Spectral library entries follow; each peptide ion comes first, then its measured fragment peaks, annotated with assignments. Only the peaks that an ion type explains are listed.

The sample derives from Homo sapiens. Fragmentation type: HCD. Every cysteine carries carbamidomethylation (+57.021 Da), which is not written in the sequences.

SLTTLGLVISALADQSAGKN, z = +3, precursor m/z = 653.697
133.061 22 y1
173.129 100 a2
183.114 8 b2-H2O
201.124 49 b2
254.150 9 internal TLG-H2O
261.157 12 y2
270.182 9 internal GLV
272.160 13 internal TLG
318.179 20 y3
372.193 15 y4-NH3
385.209 18 b4-H2O
389.216 13 y4
476.249 19 y5
555.315 11 b6-H2O
587.281 12 y6-NH3
604.308 11 y6
668.399 14 b7-H2O
686.411 10 b7
719.334 30 y7
767.468 22 b8-H2O
785.481 10 b8
790.372 45 y8
903.456 24 y9
974.495 13 y10
1061.527 29 y11
1174.613 13 y12
Probability correct: 0.99

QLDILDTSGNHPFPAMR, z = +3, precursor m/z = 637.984
110.071 8 immonium H
120.081 10 immonium F
175.119 19 y1
201.123 19 internal LD-CO
214.154 27 a2
224.140 7 b2-H2O
225.121 8 b2-NH3
229.119 19 internal LD
242.149 7 b2
339.166 12 b3-H2O
340.149 23 b3-NH3
453.234 9 b4-NH3
474.247 32 y4
557.262 6 y10^2+
631.977 49 prec-H2O^3+
656.292 10 y12-H2O^2+
665.302 57 y12^2+
718.370 98 y6
721.845 100 y13^2+
835.895 26 y15^2+
836.396 37 y15^2+ M+1
Probability correct: 0.99

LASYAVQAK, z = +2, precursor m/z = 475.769
101.072 3 immonium Q
129.103 9 y1-H2O
130.087 4 y1-NH3
136.076 100 immonium Y
147.113 10 y1
157.134 53 a2
159.077 3 internal AS
185.129 38 b2
201.124 3 y2-NH3
218.150 9 y2
223.108 17 internal SY-CO
228.135 4 internal VQ
235.108 3 internal YA
251.103 7 internal SY
254.151 5 b3-H2O
272.160 6 b3
299.172 7 internal AVQ
304.130 4 internal ASY-H2O
322.141 19 internal ASY
328.199 8 y3-H2O
329.182 11 y3-NH3
346.209 16 y3
370.210 2 internal AVQA
374.705 2 y7-H2O^2+
393.178 5 internal ASYA
421.209 7 internal SYAV
445.278 18 y4
516.316 36 y5
679.379 15 y6
748.403 2 y7-H2O
766.411 63 y7
819.435 5 y8-H2O
837.448 26 y8
Probability correct: 0.99

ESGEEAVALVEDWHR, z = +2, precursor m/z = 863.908
175.121 11 y1
187.073 15 internal GE
201.088 3 internal EA
217.084 2 b2
241.083 2 internal EE-H2O
256.094 3 b3-H2O
259.095 5 internal EE
274.105 6 b3
298.106 5 internal GEE-H2O
300.157 2 internal EAV
312.122 2 internal EEA-H2O
312.183 6 y2
316.117 8 internal GEE
330.132 4 internal EEA
375.154 2 a4
385.138 12 b4-H2O
387.152 3 internal GEEA
403.149 9 b4
498.261 20 y3
514.182 12 b5-H2O
532.193 6 b5
575.237 3 a6
585.219 20 b6-H2O
603.230 16 b6
613.289 14 y4
662.840 3 y11^2+
684.288 10 b7-H2O
702.300 8 b7
742.332 30 y5
755.326 7 b8-H2O
755.870 3 y13^2+
841.401 47 y6
854.906 12 prec-H2O^2+
868.407 3 b9-H2O
886.422 7 b9
954.487 42 y7
985.487 2 b10
1025.525 100 y8
1124.594 37 y9
1195.632 24 y10
1324.673 13 y11
Probability correct: 0.99